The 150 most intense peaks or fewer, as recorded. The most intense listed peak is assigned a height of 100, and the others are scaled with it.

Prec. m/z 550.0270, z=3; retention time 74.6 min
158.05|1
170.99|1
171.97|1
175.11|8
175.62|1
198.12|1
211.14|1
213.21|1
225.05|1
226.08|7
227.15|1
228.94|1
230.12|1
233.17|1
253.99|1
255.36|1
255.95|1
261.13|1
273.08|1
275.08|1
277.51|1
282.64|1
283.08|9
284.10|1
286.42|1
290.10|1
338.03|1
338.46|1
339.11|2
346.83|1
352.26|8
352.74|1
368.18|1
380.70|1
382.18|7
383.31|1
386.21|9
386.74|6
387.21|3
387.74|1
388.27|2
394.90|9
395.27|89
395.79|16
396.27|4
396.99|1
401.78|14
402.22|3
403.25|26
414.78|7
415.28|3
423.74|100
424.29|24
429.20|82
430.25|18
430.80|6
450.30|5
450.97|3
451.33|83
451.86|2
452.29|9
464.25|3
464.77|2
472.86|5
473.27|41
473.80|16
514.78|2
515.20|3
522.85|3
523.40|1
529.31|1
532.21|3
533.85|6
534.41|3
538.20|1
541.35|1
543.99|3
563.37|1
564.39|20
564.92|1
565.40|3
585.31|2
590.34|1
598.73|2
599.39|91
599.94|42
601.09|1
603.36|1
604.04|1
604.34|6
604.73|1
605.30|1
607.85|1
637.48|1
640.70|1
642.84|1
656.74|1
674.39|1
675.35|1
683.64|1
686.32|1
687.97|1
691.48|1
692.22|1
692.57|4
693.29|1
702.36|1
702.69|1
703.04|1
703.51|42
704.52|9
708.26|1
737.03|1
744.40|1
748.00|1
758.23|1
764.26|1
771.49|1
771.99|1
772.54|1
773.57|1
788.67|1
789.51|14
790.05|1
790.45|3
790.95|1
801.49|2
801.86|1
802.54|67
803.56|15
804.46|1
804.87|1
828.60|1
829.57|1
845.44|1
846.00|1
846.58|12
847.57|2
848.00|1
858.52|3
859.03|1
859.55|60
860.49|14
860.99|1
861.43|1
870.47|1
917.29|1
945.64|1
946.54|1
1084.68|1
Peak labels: 423.74 [y5^2+]; 599.39 [b9^2+]; 395.27 [y4^2+]; 451.33 [y1]; 802.54 [b5]; 859.55 [b6]; 703.51 [b4]; 473.27 [y6^2+]; 564.39 [y2]; 803.56 [b5 13C]; 401.78 [b5^2+]; 789.51 [y4]; 860.49 [b6 13C]; 846.58 [y5]; 704.52 [b4 13C]; 352.26 [b4^2+]; 533.85 [b8-H2O^2+]; 604.34 [b3]; 692.57 [y3]; 522.85 [y7^2+]; 847.57 [y5 13C]
Ranked matches: {"(+304.21)-SVIVVGPQLK(+304.21)": "high, 99%"}
Formula: C64[13C]14H136N14[15N]4O19; Theoretical neutral mass: 1647.0580 Da; Share of listed intensity explained: 63%; Protein: DNA-directed RNA polymerase subunit beta' (rpoC, A0ABY3WDV2); Position in protein: 428-437; Taxon: Streptomyces formicae; Stretches of unproven order: S1-I3

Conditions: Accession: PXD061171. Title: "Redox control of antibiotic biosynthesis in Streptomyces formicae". The specimen is from Streptomyces formicae. Recorded for this sample: material: whole-cell biomass; medium: SFM agar; time: 5 days growth. Enzymatic digestion was performed using trypsin. Fragment spectra were generated by CID and measured on Orbitrap Eclipse. MS2 resolution: low (0.5 m/z tolerance).